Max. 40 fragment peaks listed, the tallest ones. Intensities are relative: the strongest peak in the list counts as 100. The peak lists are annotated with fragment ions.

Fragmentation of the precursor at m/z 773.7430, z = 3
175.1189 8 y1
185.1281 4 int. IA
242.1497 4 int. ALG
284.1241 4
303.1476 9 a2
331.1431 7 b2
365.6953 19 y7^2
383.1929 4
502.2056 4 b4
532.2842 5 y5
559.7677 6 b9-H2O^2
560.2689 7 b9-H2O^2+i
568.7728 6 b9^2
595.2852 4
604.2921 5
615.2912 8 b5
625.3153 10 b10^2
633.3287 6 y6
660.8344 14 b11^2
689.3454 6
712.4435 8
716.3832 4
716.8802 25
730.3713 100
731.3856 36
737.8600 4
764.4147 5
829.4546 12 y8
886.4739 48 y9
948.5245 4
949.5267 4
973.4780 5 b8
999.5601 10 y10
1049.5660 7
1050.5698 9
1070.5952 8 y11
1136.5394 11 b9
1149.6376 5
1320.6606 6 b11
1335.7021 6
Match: [Carbamidomethyl]-C[Carbamidomethyl]LNGLKETYIALGVPTQSAAR (medium)
Neutral mass: 2318.207 Da

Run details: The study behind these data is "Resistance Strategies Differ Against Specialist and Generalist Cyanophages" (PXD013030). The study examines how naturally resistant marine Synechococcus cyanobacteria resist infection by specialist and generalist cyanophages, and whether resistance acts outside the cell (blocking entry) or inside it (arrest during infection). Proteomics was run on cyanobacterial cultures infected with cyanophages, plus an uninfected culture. The sample: organism: Synechococcus; treatment: cyanophage infection. Cleaved with trypsin. Peptides were fragmented with HCD and the spectra were recorded on Q Exactive.